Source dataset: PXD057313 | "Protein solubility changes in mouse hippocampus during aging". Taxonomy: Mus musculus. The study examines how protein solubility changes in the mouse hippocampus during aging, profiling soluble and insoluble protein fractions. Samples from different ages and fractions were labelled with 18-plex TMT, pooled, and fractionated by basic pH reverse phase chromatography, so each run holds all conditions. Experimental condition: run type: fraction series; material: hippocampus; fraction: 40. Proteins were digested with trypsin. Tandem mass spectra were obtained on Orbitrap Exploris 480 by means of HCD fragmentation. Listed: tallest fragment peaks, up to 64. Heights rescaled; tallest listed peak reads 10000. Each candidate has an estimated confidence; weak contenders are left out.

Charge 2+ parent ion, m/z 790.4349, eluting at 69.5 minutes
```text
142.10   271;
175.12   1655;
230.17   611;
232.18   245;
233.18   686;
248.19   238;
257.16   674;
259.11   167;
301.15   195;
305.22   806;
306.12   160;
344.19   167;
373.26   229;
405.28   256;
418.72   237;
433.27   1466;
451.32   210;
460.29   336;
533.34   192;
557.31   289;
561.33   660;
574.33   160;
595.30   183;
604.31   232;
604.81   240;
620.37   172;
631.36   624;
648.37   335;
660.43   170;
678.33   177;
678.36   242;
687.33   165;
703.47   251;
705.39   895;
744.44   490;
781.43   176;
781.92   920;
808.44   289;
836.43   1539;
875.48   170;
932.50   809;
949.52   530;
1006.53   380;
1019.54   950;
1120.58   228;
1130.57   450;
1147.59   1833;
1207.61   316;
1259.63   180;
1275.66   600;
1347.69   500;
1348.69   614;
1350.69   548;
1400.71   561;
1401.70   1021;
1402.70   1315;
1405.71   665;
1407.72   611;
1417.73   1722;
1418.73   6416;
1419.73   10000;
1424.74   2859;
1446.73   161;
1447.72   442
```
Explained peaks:
175.12 → y1+ +R
373.26 → y3+ +VV
460.29 → y4+ +S
574.33 → y5+ +N
631.36 → y6+ +G
744.44 → y7+ +L
875.48 → y8+ +M
932.50 → y9+ +G
1019.54 → y10+ +S
1147.59 → y11+ +Q
433.27 → b1+ +(+304.21)-Q
561.33 → b2+ +Q
648.37 → b3+ +S
705.39 → b4+ +G
836.43 → b5+ +M
949.52 → b6+ +L
1006.53 → b7+ +G
1120.58 → b8+ +N
1207.61 → b9+ +S
257.16 → y2-NH3+
557.31 → y5-NH3+
1130.57 → y11-NH3+
405.28 → a1+
533.34 → a2+
620.37 → a3+
808.44 → a5+
781.43 → parent-H2O++
781.92 → parent-NH3++
259.11 → internal GNS
301.15 → internal NSV
305.22 → tag ion
Ranked matches:
1) (+304.21)-QQSGMLGNSVVR - 0.99
Modified residues: a TMTpro tag on the N-terminus | Intensity explained: 36% | From protein: Dedicator of cytokinesis protein 9 (Dock9, Q8BIK4) | Location: 1289-1300 | Taxon: Mus musculus | Neutral mass: 1578.855 Da | Order not shown by the fragments: none